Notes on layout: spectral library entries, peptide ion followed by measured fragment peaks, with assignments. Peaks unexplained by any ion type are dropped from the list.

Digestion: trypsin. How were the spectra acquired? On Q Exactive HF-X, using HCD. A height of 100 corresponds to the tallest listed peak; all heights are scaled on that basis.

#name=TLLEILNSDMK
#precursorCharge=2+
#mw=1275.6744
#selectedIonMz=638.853
         m/z           RA          ion
======================================
     104.055            2       imm(M)
     129.104            3       y1-H2O
     130.088            2       y1-NH3
     147.115            7           y1
     187.147          100           a2
     197.131            4       b2-H2O
     199.183            4 internal LL-CO
     200.141            2 internal LN-CO
     215.142           70           b2
     227.178            5  internal LL
     228.137            8  internal LN
     243.137           17  internal LE
     278.157            9           y2
     310.216            3       b3-H2O
     328.228           11           b3
     393.186            4           y3
     429.276            3           a4
     430.197            2 internal LNSD
     439.262            3       b4-H2O
     457.272           12           b4
     480.218            7           y4
     577.234            3       y5-NH3
     594.261           19           y5
     707.347           31           y6
     820.434           31           y7
     931.471            5       y8-H2O
     949.478           35           y8
    1045.543            2       y9-NH3
    1062.563           42           y9
Assignment confidence: very strong, 99%

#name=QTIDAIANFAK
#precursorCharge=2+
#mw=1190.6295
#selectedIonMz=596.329
         m/z           RA          ion
======================================
     101.073           15           a1
     120.083           29       imm(F)
     129.104           20       y1-H2O
     130.088           15       y1-NH3
     147.115           26           y1
     157.136            6 internal AI-CO
     185.131            6  internal AI
     186.089           10  internal AN
     201.126           14       y2-NH3
     202.121           20           a2
     212.106           47       b2-H2O
     213.089           11       b2-NH3
     218.153           27           y2
     229.121           37  internal ID
     230.117           31           b2
     300.159           16 internal IDA
     325.190           16       b3-H2O
     326.175           11       b3-NH3
     333.160           14 internal ANF
     365.223           24           y3
     404.198            9 internal ANFA
     440.220           21       b4-H2O
     441.203           59       b4-NH3
     462.242            7       y4-NH3
     479.268           25           y4
     511.258           17       b5-H2O
     512.242           23       b5-NH3
     550.305           91           y5
     587.324          100 precursor-H2O(2+)
     624.342           11       b6-H2O
     663.391           46           y6
     695.379            9       b7-H2O
     734.428           56           y7
     809.428           20       b8-H2O
     832.435            6       y8-NH3
     849.457           91           y8
     956.498            9       b9-H2O
     962.545           54           y9
    1027.533            6      b10-H2O
    1063.587           12          y10
Assignment confidence: very strong, 99%

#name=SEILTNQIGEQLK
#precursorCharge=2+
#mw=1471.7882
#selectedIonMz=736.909
         m/z           RA          ion
======================================
     101.073            4       imm(Q)
     129.104           10       y1-H2O
     130.088            9       y1-NH3
     147.115           20           y1
     189.089           19           a2
     199.183           12 internal IL-CO
     215.142           10  internal LT
     216.101            6  internal TN
     217.085          100           b2
     227.178            9  internal IL
     260.200           11           y2
     302.174            7           a3
     312.159            5       b3-H2O
     315.134            6 internal GEQ
     330.170           75           b3
     344.160            6 internal TNQ
     370.248            4       y3-H2O
     371.235            5       y3-NH3
     388.260           11           y3
     428.221            6 internal QIGE
     443.257            9           b4
     517.306            7           y4
     526.296            4       b5-H2O
     544.307            4           b5
     563.324            5  y10-H2O(2+)
     574.327           49           y5
     619.867            6  y11-H2O(2+)
     687.413           28           y6
     728.394            4 precursor-NH3(2+)
     786.410            4           b7
     798.449            7       y7-NH3
     815.471           11           y7
     912.490            6       y8-NH3
     929.518           35           y8
    1013.539            8       y9-NH3
    1030.566           73           y9
    1125.642            4      y10-H2O
    1126.632            6      y10-NH3
    1143.652           40          y10
    1256.734            7          y11
Assignment confidence: very strong, 99%

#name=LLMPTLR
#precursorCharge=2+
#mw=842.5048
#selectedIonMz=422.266
         m/z           RA          ion
======================================
     104.055           17       imm(M)
     158.094            1       y1-NH3
     171.115            4 internal PT-CO
     175.121           11           y1
     199.111            1  internal PT
     199.183           78           a2
     217.139            3 internal LM-CO
     227.178           55           b2
     243.659           14       y4(2+)
     245.133            1  internal LM
     271.180            2       y2-NH3
     288.208            2           y2
     309.179            6       y5(2+)
     330.151            1 internal MPT
     389.256            4           y3
     468.298            4       y4-H2O
     469.283            6       y4-NH3
     486.310          100           y4
     599.344            2       y5-H2O
     600.327            4       y5-NH3
     617.352           80           y5
     730.438           18           y6
Assignment confidence: very strong, 99%